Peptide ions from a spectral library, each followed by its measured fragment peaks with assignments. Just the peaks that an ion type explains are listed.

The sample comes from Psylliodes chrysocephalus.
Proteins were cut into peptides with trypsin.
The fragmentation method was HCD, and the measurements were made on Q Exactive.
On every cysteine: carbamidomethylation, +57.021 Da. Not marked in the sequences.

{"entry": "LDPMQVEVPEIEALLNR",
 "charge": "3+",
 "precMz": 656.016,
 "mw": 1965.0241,
 "mz_array": [175.119, 199.108, 200.139, 201.124, 227.103, 228.134, 229.120, 289.162, 326.172, 340.187, 357.158, 402.247, 456.229, 469.228, 515.330, 518.791, 519.286, 527.799, 585.269, 586.366, 684.338, 715.410, 813.383, 828.495, 912.449, 957.536, 1054.589],
 "intensity_array": [157, 331, 132, 169, 761, 134, 234, 290, 124, 159, 579, 543, 252, 221, 479, 127, 143, 871, 546, 849, 665, 1000, 361, 585, 585, 254, 725],
 "assignment": ["y1", "internal PE-CO", "internal QV-CO", "a2", "internal PE", "internal QV", "b2", "y2", "b3", "internal PEI", "internal PMQ", "y3", "internal PMQV", "internal PEIE", "y4", "y9-H2O²⁺", "y9-NH3²⁺", "y9²⁺", "b5", "y5", "b6", "y6", "b7", "y7", "b8", "y8", "y9"]}
Reliability: 0.99

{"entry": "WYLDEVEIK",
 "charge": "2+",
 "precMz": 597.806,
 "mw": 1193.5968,
 "mz_array": [84.081, 86.097, 129.102, 130.086, 136.076, 147.113, 159.092, 229.118, 260.197, 322.155, 344.144, 350.150, 358.160, 371.229, 389.238, 473.187, 488.310, 617.350, 732.376, 845.461, 1008.523],
 "intensity_array": [62, 360, 144, 100, 132, 257, 986, 90, 333, 1000, 71, 253, 113, 108, 175, 136, 153, 146, 313, 765, 334],
 "assignment": ["imm(K-NH3)", "imm(L/I)", "y1-H2O", "y1-NH3", "imm(Y)", "y1", "imm(W)", "internal LD", "y2", "a2", "internal DEV", "b2", "internal LDE", "y3-H2O", "y3", "internal DEVE", "y4", "y5", "y6", "y7", "y8"]}
Reliability: 0.99

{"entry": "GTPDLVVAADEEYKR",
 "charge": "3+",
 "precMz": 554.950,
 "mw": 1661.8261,
 "mz_array": [131.081, 136.076, 159.077, 175.119, 185.092, 185.165, 213.087, 213.160, 228.134, 229.116, 326.171, 328.188, 362.683, 425.240, 455.718, 491.236, 502.259, 524.311, 540.769, 590.302, 595.328, 646.843, 704.360, 724.360, 752.885, 839.394, 910.426, 981.461, 1080.535],
 "intensity_array": [389, 165, 352, 239, 308, 151, 1000, 180, 756, 222, 950, 234, 148, 461, 252, 473, 949, 178, 562, 372, 245, 370, 374, 278, 283, 323, 483, 751, 536],
 "assignment": ["a2", "imm(Y)", "b2", "y1", "internal PD-CO", "internal LV-CO", "internal PD", "internal LV", "a3", "internal DL", "internal PDL", "internal DLV", "y5²⁺", "internal PDLV", "y7²⁺", "y8²⁺", "y13³⁺", "internal PDLVV", "y9²⁺", "y10²⁺", "y4", "y11²⁺", "y12²⁺", "y5", "y13²⁺", "y6", "y7", "y8", "y9"]}
Reliability: 0.99

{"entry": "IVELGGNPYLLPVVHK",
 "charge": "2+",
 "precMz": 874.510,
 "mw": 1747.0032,
 "mz_array": [129.102, 136.076, 147.113, 185.165, 213.160, 229.119, 266.160, 284.169, 342.205, 357.176, 383.241, 533.324, 579.361, 683.377, 692.445, 805.526, 1065.644, 1236.713, 1293.729, 1406.819],
 "intensity_array": [268, 708, 212, 517, 604, 134, 127, 240, 671, 439, 138, 115, 919, 131, 307, 132, 1000, 149, 460, 156],
 "assignment": ["y1-H2O", "imm(Y)", "y1", "a2", "b2", "internal VE", "y2-H2O", "y2", "b3", "internal ELGG", "y3", "y9²⁺", "y5", "b7", "y6", "y7", "y9", "y11", "y12", "y13"]}
Reliability: 0.99

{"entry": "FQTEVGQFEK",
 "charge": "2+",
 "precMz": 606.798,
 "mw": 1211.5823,
 "mz_array": [84.081, 101.071, 120.081, 129.102, 130.086, 147.113, 186.089, 248.137, 258.144, 259.107, 276.133, 330.166, 377.181, 423.224, 524.260, 533.267, 597.793, 598.280, 707.371, 836.415, 937.463, 1048.495, 1066.477],
 "intensity_array": [90, 23, 1000, 153, 95, 213, 46, 22, 42, 219, 391, 21, 49, 117, 103, 20, 88, 70, 169, 91, 530, 93, 43],
 "assignment": ["imm(K-NH3)", "imm(Q)", "imm(F)", "y1-H2O", "y1-NH3", "y1", "internal GQ", "a2", "y2-H2O", "b2-NH3", "b2", "internal TEV", "b3", "y3", "y9-H2O²⁺", "y9²⁺", "p-H2O²⁺", "p-NH3²⁺", "y6", "y7", "y8", "y9-NH3", "b9"]}
Reliability: 0.99